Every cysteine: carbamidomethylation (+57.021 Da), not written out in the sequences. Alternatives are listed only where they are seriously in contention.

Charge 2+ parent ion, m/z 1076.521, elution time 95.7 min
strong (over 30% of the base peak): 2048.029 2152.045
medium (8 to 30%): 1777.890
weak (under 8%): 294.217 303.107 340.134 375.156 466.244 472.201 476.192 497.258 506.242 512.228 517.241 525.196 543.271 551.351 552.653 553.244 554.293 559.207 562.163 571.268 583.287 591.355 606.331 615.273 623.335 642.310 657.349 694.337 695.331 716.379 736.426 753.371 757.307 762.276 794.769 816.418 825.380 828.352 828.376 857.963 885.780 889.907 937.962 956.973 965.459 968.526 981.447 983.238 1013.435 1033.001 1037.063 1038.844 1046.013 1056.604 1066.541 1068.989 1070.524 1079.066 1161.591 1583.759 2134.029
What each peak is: y5 at 623.335, y6 +L at 736.426, y17 at 1777.890, b4 at 375.156, b5 +P at 472.201, b6 +V at 571.268, b7 +A at 642.310, b9 +AD at 828.376, y18-H2O++ at 937.962, b8-H2O at 695.331, precursor at 2152.045
Top candidate: ASTDPVAADLEM[Oxidation]AAGLTDIFK
Confidence: 90%
Modified residues: oxidation on M12
Molecular formula: C93H150N22O34S
Monoisotopic mass: 2151.0406 Da
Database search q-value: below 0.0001
Protein match: CCDC127 protein (CCDC127, A4FUC7)
Position in protein: 192-212

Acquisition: Species: Bos taurus. Digest: trypsin. The data come from timsTOF Pro.